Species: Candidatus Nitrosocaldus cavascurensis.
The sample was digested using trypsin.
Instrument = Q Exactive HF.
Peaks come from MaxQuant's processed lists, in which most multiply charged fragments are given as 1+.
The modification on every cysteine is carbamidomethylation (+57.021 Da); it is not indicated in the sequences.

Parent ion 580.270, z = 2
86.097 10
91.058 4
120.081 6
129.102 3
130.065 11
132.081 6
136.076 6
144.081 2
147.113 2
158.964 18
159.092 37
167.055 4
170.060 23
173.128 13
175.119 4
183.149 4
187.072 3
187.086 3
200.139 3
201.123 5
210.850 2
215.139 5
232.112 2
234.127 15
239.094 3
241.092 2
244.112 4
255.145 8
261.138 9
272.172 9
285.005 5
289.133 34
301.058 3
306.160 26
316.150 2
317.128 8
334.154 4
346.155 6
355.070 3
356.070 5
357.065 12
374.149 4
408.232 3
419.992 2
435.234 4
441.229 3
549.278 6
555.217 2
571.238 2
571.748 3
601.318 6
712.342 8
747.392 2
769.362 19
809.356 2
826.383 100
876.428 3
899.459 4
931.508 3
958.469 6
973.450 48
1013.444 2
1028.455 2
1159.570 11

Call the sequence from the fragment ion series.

The precursor m/z of 580.270 at charge 2+ translates to a neutral mass of 1158.525 Da.

We read the y series from the C-terminus, starting from water plus a proton (19.018):
y1 175.119: +156.101 = R
y2 272.172: +97.053 = P
y3 435.234: +163.062 = Y
y4 549.278: +114.044 = N
y5 712.342: +163.064 = Y
y6 769.362: +57.020 = G
y7 826.383: +57.021 = G
y8 973.450: +147.067 = F
Going from the last y ion to the whole peptide (MH+): 186.08 = W

The peptide WFGGYNYPR is the match, with a theoretical mass of 1158.525 Da.

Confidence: 0.99
Explained peaks:
- F immonium, 120.081
- Y immonium, 136.076
- W immonium, 159.092
- y(1), 175.119
- y(2)-NH3, 255.145
- y(2), 272.172
- a(2), 306.160
- b(2), 334.154
- y(3), 435.234
- y(4), 549.278
- y(5), 712.342
- y(6), 769.362
- y(7)-NH3, 809.356
- y(7), 826.383
- y(8), 973.450